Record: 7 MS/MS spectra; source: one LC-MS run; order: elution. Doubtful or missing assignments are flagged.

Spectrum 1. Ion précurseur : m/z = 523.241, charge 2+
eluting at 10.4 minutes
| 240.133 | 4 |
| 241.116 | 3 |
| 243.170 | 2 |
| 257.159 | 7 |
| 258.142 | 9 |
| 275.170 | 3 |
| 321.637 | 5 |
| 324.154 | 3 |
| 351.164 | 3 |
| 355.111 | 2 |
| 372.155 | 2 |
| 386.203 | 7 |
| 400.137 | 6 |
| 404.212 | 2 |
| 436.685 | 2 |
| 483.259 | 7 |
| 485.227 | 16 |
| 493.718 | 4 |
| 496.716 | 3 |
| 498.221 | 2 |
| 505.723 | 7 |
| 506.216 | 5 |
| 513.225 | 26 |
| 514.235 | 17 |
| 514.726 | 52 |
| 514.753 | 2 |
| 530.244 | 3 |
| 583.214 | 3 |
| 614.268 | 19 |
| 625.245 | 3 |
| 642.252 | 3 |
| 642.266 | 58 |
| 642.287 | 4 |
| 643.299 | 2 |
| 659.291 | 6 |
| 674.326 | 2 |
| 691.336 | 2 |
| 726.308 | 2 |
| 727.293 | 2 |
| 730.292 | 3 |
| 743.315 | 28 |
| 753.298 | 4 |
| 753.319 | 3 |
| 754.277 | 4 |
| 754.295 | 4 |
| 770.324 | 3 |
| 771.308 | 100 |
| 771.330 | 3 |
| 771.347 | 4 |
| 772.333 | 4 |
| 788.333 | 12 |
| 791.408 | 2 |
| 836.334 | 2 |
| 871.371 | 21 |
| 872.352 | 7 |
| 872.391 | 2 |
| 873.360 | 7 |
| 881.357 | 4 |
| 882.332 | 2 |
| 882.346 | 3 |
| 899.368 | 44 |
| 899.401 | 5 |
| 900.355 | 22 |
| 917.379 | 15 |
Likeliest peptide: RY(ph)LEEQK
How sure: 80%
Observed mass: 1044.467 Da
Labelled peaks:
| m/z | ion |
|---|---|
| 257.159 | y2-H2O |
| 258.142 | y2-NH3 |
| 275.170 | y2 |
| 321.637 | b4 2+ |
| 386.203 | y3-H2O |
| 400.137 | b2 |
| 404.212 | y3 |
| 485.227 | a3 |
| 513.225 | b3 |
| 514.235 | prec-H2O 2+ |
| 514.726 | prec-NH3 2+ |
| 614.268 | a4 |
| 625.245 | b4-NH3 |
| 642.266 | b4 |
| 743.315 | a5 |
| 753.298 | b5-H2O |
| 754.277 | b5-NH3 |
| 771.308 | b5 |
| 871.371 | y6-H2O |
| 872.352 | y6-NH3 |
| 873.360 | y6-NH3 isotope |
| 881.357 | b6-H2O |
| 882.346 | b6-NH3 |
| 899.368 | b6 |

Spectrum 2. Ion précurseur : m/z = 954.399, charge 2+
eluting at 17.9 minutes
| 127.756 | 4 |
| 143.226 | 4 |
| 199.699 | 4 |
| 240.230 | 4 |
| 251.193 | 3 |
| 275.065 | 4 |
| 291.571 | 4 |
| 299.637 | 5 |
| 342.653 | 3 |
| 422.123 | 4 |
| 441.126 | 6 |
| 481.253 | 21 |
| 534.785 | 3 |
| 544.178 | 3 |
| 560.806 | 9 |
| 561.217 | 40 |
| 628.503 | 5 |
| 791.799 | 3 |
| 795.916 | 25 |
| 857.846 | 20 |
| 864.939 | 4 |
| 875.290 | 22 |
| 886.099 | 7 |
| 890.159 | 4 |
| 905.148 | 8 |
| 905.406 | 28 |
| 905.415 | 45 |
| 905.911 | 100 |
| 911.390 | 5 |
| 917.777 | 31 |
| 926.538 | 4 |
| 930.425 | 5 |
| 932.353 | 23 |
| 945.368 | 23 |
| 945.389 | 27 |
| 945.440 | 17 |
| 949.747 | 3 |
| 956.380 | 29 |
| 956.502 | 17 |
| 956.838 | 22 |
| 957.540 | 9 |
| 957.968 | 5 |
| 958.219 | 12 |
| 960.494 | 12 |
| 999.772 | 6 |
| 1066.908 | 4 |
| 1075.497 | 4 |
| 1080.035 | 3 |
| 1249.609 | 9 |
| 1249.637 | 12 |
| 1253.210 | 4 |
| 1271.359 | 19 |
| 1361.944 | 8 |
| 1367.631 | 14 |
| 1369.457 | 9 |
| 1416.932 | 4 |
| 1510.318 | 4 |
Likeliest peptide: no confident match
Observed mass: 1906.783 Da

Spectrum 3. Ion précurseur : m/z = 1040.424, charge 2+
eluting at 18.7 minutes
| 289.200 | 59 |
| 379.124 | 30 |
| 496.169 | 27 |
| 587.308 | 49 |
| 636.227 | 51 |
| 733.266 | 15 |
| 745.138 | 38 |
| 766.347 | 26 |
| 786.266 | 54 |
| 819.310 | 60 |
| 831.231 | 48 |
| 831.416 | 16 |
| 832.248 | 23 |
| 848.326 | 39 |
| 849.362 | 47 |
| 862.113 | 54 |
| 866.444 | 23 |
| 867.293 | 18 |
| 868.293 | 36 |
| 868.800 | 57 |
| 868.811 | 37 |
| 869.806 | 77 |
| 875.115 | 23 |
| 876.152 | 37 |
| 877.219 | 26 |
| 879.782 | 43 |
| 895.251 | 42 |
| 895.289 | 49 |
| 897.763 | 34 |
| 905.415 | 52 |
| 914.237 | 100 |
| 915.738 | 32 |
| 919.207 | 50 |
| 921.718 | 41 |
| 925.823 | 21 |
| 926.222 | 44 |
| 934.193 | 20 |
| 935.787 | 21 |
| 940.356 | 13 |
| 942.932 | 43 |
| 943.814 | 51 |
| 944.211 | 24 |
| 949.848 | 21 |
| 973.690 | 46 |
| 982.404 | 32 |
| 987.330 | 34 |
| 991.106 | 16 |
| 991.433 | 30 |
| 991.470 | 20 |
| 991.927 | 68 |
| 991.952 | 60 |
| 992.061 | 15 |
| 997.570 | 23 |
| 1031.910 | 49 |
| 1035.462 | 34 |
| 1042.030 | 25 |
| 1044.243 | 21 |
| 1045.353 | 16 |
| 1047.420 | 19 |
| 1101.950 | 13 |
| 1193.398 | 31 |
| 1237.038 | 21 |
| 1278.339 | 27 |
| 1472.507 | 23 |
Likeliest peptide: none found
Observed mass: 2078.833 Da

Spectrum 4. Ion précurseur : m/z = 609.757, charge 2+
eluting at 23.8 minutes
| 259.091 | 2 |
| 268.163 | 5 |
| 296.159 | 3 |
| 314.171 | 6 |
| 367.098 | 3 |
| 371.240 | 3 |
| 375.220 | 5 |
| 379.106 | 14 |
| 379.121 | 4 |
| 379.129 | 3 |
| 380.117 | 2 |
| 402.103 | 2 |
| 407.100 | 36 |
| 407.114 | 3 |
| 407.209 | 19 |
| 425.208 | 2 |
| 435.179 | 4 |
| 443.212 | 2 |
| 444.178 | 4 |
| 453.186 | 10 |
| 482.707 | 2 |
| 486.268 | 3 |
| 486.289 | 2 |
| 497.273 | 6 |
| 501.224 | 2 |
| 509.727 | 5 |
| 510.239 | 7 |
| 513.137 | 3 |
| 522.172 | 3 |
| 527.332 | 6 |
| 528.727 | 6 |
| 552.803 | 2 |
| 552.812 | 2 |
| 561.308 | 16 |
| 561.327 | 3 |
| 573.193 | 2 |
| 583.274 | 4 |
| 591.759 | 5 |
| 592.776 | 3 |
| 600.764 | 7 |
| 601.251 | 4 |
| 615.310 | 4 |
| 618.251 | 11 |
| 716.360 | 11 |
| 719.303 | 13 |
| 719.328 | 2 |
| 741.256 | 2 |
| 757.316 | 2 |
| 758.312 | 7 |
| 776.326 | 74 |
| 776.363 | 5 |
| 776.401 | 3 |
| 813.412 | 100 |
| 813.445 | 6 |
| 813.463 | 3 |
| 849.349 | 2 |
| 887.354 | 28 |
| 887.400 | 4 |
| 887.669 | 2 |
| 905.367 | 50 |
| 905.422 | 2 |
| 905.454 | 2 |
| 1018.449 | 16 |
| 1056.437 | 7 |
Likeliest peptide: no peptide assigned
Observed mass: 1217.499 Da

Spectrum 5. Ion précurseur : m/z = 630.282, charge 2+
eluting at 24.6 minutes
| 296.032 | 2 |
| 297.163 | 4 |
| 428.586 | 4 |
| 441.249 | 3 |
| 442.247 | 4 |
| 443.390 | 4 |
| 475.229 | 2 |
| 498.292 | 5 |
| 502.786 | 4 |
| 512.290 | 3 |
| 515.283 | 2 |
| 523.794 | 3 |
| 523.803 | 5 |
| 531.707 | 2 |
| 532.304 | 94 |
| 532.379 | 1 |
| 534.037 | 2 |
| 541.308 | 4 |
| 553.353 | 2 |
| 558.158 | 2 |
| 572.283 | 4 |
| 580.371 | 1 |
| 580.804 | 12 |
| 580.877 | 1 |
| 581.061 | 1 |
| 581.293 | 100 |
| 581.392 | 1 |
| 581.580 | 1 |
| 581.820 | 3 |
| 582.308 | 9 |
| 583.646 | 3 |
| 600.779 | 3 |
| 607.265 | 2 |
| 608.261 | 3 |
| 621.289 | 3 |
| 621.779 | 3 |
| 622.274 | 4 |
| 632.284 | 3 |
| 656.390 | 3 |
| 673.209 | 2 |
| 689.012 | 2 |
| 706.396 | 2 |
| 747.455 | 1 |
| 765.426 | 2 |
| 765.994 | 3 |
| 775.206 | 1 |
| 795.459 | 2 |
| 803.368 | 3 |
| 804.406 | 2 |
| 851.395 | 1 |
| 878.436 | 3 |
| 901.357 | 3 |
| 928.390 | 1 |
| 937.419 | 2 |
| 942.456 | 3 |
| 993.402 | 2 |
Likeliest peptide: unidentified
Observed mass: 1258.549 Da

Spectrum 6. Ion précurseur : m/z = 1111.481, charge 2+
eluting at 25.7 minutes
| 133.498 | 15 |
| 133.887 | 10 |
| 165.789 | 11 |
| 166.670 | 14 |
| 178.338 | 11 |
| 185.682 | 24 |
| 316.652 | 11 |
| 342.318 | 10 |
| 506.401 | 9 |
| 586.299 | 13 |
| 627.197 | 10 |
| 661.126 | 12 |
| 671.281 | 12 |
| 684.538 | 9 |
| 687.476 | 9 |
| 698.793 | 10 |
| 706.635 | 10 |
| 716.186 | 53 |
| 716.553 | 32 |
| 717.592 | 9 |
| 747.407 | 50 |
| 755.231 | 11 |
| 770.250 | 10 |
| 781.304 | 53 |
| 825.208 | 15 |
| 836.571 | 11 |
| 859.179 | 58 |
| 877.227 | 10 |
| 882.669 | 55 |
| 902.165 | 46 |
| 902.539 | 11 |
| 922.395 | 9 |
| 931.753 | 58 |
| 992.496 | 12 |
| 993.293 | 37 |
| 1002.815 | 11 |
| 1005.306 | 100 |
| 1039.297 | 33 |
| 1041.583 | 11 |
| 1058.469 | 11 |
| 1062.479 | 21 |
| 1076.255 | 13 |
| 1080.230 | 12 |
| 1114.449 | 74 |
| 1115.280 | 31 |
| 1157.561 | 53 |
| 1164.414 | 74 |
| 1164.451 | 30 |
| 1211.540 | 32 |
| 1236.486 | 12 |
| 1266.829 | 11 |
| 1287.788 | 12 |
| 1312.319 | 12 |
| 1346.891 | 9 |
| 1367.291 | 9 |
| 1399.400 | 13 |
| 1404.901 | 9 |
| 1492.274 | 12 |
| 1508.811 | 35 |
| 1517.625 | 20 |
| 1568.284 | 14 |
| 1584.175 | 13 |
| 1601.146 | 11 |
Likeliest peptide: no reliable match
Observed mass: 2220.947 Da

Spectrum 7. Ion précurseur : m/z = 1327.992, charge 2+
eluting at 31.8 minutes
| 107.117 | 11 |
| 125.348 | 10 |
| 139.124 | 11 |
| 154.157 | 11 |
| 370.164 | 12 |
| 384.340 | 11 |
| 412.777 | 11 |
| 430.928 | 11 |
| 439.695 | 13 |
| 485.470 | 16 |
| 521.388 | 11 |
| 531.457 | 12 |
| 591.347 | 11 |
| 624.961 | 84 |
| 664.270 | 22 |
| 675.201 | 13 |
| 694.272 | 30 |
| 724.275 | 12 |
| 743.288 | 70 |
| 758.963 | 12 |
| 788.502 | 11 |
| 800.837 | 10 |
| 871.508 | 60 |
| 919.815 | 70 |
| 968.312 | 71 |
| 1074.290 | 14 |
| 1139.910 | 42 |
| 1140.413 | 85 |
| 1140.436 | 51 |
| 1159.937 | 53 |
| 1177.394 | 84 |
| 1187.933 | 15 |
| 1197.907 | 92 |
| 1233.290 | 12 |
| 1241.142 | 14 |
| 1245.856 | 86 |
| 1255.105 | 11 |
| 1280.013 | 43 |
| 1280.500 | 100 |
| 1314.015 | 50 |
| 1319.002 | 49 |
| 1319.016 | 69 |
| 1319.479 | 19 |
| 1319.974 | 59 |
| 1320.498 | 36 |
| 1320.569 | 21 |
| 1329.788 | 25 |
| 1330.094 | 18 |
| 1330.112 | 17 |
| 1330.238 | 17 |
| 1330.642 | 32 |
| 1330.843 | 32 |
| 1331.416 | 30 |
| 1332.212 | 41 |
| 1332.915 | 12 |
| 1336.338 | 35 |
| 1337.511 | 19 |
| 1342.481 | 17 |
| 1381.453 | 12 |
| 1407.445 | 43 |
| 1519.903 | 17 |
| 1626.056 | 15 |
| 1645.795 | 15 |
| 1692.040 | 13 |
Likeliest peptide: not identified
Observed mass: 2653.969 Da

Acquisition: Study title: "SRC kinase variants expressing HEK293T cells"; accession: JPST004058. The sample analysed here came from Homo sapiens. Sample conditions: strain: HEK293T; material: cell lysate; extract: TiO2 phosphopeptide enrichment. The sample was digested using trypsin.